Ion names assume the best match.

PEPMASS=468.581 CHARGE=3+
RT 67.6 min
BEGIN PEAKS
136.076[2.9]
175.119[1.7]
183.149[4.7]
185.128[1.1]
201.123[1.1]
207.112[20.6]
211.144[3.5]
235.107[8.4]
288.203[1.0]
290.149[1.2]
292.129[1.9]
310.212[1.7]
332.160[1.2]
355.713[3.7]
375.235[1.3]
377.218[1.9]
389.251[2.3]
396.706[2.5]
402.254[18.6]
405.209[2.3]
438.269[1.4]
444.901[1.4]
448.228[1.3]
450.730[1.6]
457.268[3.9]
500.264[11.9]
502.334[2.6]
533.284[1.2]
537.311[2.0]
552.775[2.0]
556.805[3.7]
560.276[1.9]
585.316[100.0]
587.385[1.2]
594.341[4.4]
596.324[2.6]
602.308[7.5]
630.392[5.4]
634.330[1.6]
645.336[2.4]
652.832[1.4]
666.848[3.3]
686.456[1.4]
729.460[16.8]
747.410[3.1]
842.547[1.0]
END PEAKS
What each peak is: y1 +R = 175.119; y8++ = 450.730; y9++ +V = 500.264; y10++ +L = 556.805; y11++ +G = 585.316; y12++ +Y = 666.848; y12+++ = 444.901; b2 +AY = 235.107; b3 +G = 292.129; b4 +L = 405.209; a2 = 207.112; a4 = 377.218; IS internal = 201.123; Y immonium = 136.076
Top hit: AYGLVDSVISSHR (near certain, 99%)
PTMs: none; Molecular formula: C61H98N18O20; Calculated monoisotopic mass: 1402.7205 Da; Matched intensity: 60%; Bond coverage: 6 of 12; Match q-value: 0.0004

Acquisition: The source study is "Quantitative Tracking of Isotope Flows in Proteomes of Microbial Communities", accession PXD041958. The sample: organism: acid mine drainage microbial community; material: biofilm; time: time point 0; setting: laboratory bioreactor, 40 °C, aerobic. The protease used was trypsin. Instrument and fragmentation method: LTQ Orbitrap Velos, CID.